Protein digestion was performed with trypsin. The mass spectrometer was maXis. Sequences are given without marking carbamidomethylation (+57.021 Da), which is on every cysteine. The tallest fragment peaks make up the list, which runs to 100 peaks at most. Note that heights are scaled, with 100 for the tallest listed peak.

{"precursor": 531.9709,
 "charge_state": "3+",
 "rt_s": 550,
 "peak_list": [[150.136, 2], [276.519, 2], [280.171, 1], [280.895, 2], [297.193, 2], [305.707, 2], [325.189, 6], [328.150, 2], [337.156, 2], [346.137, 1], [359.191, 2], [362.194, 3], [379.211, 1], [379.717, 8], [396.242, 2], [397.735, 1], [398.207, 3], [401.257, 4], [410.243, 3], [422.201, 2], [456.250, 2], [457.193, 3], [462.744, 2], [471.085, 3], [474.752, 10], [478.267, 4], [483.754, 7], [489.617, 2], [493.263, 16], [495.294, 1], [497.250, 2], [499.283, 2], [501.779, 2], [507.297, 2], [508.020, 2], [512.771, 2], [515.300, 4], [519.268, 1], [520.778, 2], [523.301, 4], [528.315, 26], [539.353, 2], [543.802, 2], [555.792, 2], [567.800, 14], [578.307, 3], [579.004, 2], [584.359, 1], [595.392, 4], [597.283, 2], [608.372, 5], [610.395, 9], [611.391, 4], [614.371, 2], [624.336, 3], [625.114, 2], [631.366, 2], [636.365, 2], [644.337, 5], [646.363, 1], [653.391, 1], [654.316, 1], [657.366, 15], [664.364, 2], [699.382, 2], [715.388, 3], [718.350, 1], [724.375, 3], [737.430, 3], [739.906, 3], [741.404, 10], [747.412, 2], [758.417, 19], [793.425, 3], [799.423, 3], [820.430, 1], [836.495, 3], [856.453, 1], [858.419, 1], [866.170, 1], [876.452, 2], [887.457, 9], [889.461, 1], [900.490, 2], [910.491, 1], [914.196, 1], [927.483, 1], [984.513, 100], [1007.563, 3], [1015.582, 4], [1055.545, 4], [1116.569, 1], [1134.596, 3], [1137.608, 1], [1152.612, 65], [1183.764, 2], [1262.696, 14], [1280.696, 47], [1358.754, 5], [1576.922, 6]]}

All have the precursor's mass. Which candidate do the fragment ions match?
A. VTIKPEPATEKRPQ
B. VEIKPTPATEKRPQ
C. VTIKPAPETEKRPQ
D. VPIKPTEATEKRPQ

(C)
Match counts for b and y ions: 9 for A, 5 for B, 12 for C and 6 for D.

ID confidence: 0.99
Fragment assignments: 297.193 -> KPA internal, 328.150 -> PET internal, 359.191 -> TEK internal, 379.717 -> y6++, 457.193 -> PETE internal, 483.754 -> y8-H2O++, 519.268 -> y9-H2O++, 528.315 -> y4, 539.353 -> b5, 567.800 -> y10-H2O++, 610.395 -> b6, 657.366 -> y5, 758.417 -> y6, 836.495 -> b8, 887.457 -> y7, 984.513 -> y8, 1055.545 -> y9, 1134.596 -> y10-H2O, 1152.612 -> y10, 1262.696 -> y11-H2O, 1280.696 -> y11